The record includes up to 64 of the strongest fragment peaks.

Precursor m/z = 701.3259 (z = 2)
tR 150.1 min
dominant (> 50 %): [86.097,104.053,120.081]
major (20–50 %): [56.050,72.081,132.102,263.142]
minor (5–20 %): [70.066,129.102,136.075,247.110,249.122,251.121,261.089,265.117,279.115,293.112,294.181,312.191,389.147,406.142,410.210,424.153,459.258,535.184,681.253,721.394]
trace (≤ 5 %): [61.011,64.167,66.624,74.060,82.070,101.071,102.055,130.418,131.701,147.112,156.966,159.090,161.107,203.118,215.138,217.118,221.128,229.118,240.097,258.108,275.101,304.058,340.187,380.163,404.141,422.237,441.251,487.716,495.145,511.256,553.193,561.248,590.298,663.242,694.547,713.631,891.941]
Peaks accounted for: y1 +L at 132.102 | y2 +M at 263.142 | y3 +F at 410.210 | y4 +T at 511.256 | y6 +PL at 721.394 | b2 +EY at 293.112 | b3 +M at 424.153 | b4 +E at 553.193 | b5 +Q at 681.253 | b2-H2O at 275.101 | b3-H2O at 406.142 | b4-H2O at 535.184 | b5-H2O at 663.242 | a1 at 102.055 | a2 at 265.117 | int LT at 215.138 | int TF-CO at 221.128 | int EQ-H2O at 240.097 | int TF at 249.122 | int FM-CO at 251.121 | int EQ at 258.108 | int ME at 261.089 | int FM at 279.115 | int PLT-H2O at 294.181 | int PLT at 312.191 | int TFM at 380.163 | int MEQ at 389.147 | int PLTF at 459.258 | int PLTFM at 590.298 | immonium P at 70.066 | immonium T at 74.060 | immonium L/I at 86.097 | immonium Q at 101.071 | immonium M at 104.053 | immonium F at 120.081 | immonium Y at 136.075
First choice: EYMEQPLTFML - near certain, 99%
Modifications: none
Formula: C64H96N12O19S2
Calculated monoisotopic mass: 1400.6356 Da
Precursor mass error: +1.2 ppm
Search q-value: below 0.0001
Protein: Acetyltransferase component of pyruvate dehydrogenase complex (CNAG_01120, J9VNN1)
Organism: Cryptococcus neoformans
Measured neutral mass: 1400.637 Da

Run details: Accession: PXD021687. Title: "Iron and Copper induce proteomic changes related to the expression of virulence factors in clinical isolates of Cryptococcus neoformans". The sample is from Cryptococcus neoformans VNI. Sample details: strain: clinical isolate 2807 (VNI); material: cytoplasmic protein extract of yeast cells; medium: minimal medium. The protease used was trypsin. MS/MS acquired on Q Exactive HF.